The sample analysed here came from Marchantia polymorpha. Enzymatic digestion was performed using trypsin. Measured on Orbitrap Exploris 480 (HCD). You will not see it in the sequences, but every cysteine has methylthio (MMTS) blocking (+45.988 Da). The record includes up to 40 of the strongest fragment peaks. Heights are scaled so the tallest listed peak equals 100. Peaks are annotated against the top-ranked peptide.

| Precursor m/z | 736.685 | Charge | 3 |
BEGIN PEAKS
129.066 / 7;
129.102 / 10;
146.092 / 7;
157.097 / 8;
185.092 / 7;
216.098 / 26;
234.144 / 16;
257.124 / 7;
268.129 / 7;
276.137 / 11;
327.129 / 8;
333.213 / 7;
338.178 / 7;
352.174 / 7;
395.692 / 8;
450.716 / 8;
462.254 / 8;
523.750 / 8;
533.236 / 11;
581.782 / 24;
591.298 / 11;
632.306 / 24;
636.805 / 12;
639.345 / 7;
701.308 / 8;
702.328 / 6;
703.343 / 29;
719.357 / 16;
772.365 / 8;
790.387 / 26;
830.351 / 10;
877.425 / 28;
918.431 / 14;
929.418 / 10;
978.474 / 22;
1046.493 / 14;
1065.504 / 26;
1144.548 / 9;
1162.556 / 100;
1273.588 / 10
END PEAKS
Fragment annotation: y2 234.144, y3 333.213, y4 462.254, y5 591.298, y6 719.357, y8 877.425, y9 978.474, y10 1065.504, y11 1162.556, y11^2 581.782, b2 276.137, b4 533.236, b5 632.306, b6 703.343, b6^2 352.174, b7^2 395.692, b8 918.431, b9 1046.493, b9^2 523.750, y1-H2O 129.102, y6-NH3 702.328, y11-H2O 1144.548, y12-NH3 1273.588, y12-H2O^2 636.805, b6-CH4SO 639.345, b7-H2O 772.365, b8-H2O^2 450.716, b17-H2O^2 929.418, PS-CO internal 157.097, PS internal 185.092, SQ internal 216.098, QQ internal 257.124
What it could be:
1. M(ox)KEQVASQQPSTSAQEEVSK, 99%
Mods: oxidation on M1
Intensity explained: 86%
Cleavages seen: 15 of 19
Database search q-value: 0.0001